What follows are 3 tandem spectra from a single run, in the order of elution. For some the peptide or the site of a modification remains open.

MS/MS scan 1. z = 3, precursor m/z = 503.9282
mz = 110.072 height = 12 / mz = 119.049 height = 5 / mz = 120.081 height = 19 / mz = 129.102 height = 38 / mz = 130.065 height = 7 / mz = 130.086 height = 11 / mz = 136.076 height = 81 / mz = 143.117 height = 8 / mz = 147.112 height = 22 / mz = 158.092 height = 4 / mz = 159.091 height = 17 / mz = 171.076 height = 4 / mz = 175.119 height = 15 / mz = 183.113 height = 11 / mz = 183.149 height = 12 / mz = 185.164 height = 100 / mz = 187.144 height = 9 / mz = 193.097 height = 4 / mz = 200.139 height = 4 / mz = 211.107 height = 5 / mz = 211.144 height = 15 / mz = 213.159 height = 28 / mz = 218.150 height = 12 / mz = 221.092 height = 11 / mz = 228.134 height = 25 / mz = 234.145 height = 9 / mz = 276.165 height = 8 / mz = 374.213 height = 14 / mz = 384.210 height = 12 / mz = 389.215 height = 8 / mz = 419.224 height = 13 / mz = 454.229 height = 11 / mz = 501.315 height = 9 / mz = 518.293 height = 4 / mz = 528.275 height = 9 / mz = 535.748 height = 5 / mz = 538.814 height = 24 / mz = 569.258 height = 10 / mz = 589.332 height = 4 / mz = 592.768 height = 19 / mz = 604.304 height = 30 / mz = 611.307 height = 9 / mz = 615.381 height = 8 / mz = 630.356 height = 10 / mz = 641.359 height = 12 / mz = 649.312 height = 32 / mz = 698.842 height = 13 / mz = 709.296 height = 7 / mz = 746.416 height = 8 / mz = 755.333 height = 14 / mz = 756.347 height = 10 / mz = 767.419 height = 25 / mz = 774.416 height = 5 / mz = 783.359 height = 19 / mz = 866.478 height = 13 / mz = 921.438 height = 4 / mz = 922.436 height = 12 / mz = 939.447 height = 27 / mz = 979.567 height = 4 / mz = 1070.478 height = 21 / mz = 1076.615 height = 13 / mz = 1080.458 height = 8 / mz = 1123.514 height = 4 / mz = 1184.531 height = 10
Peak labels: 147.112 -> y1+ +K | 218.150 -> y2+ +A | 419.224 -> y4+ +SN | 518.293 -> y5+ +V | 589.332 -> y6+ +A | 783.359 -> y8+ +GD[Cation:Na] | 939.447 -> y10+ +GV | 1070.478 -> y11+ +M | 535.748 -> y11++ | 1184.531 -> y12+ +N | 592.768 -> y12++ | 649.312 -> y13++ +L | 698.842 -> y14++ +V | 213.159 -> b2+ +IV | 921.438 -> b9+ | 129.102 -> y1-H2O+ | 130.086 -> y1-NH3+ | 200.139 -> y2-H2O+ | 767.419 -> b8-NH3+ | 185.164 -> a2+
Best candidate: IVLNMGVGDAVSNAK + a sodium ion in place of a proton (+21.982 Da) (site open)
Est. probability: 0.90
Measured neutral mass: 1508.763 Da

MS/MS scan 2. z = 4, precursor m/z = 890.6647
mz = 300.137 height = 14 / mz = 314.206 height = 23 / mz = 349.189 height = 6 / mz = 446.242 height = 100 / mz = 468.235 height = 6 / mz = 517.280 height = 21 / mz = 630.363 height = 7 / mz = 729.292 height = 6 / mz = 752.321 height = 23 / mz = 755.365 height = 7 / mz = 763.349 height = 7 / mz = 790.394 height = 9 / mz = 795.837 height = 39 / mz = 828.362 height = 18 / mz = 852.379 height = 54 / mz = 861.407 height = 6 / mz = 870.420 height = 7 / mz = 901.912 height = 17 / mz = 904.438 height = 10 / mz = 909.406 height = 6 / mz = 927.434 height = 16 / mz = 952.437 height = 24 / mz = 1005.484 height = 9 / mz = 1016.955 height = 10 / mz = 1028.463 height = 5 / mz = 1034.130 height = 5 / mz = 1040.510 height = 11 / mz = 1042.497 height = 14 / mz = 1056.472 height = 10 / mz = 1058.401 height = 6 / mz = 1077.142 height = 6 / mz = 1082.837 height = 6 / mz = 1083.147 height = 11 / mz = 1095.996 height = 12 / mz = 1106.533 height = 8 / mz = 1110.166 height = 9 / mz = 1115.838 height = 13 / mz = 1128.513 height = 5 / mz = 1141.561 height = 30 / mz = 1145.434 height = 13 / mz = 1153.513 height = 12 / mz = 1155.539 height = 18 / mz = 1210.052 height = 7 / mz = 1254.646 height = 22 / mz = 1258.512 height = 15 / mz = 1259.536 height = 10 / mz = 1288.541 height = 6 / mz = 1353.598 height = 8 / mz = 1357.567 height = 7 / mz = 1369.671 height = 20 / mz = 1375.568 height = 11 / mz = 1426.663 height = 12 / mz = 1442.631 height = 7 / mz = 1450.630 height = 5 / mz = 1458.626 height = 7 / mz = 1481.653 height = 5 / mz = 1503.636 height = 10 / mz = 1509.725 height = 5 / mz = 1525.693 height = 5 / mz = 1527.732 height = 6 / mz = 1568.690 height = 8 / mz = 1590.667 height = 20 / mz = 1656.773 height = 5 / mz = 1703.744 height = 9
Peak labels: no ion series assigned
Best candidate: no confident match
Measured neutral mass: 3558.630 Da

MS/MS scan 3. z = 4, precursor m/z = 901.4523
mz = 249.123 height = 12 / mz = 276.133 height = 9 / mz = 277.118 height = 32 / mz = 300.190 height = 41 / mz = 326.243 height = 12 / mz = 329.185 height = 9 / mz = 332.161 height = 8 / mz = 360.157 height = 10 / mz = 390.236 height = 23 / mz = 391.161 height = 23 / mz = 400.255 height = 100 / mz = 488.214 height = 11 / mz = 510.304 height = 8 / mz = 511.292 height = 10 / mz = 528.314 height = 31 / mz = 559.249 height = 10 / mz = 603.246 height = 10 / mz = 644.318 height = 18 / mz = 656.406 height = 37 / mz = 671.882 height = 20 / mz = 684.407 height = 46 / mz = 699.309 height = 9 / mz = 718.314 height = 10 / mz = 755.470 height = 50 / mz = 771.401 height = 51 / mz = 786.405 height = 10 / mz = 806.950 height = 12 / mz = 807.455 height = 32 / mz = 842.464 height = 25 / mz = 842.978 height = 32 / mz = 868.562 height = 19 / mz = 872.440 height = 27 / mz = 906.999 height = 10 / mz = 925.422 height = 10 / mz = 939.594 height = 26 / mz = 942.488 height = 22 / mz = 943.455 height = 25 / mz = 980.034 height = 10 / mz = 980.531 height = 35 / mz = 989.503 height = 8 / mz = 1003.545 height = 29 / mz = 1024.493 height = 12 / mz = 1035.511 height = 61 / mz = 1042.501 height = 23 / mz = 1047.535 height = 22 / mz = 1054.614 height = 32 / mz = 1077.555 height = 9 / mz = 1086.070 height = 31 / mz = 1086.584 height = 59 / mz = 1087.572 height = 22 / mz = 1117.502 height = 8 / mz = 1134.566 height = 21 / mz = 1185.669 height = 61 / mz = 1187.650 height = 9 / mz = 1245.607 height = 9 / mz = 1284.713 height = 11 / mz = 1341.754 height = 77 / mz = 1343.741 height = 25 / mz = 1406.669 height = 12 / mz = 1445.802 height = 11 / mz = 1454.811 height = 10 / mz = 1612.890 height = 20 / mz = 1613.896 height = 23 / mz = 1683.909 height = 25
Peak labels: 400.255 -> y4+ | 528.314 -> y5+ +Q | 656.406 -> y6+ +K | 755.470 -> y7+ +V | 868.562 -> y8+ +I | 939.594 -> y9+ +A | 1054.614 -> y10+ +D | 1185.669 -> y11+ +M | 1284.713 -> y12+ +V | 1341.754 -> y13+ +G | 1454.811 -> y14+ +I | 1612.890 -> y16+ +GT | 806.950 -> y16++ | 1683.909 -> y17+ +A | 842.464 -> y17++ | 980.034 -> y19++ +FQ | 1086.070 -> y21++ +PD | 300.190 -> b3+ +TVV | 1042.501 -> b10+ | 511.292 -> y5-NH3+ | 1077.555 -> y21-NH3++ | 1134.566 -> y22-NH3++ | 925.422 -> b9-H2O+ | 1024.493 -> b10-H2O+ | 249.123 -> internal FE-CO | 276.133 -> internal FQ | 277.118 -> internal FE | 391.161 -> internal FEN | 488.214 -> internal FENP | 559.249 -> internal PDFQA | 1613.896 -> y16+ iso1
Best candidate: TVVWN[Deamidated]GPMGVFENPDFQAGTIGVMDAIVKQPGVK
Est. probability: 0.95
Modifications: deamidation on N5
Backbone bonds with an ion: 17 of 33
Measured neutral mass: 3601.780 Da

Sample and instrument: The sample analysed here came from Streptococcus mutans serotype C. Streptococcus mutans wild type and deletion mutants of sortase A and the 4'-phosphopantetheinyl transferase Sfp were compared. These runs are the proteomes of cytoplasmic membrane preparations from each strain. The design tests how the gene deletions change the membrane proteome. Experimental condition: material: cytoplasmic membrane; medium: Terleckyj defined medium; genotype: srtA deletion. The digestion used trypsin. Spectrometer: Q Exactive HF.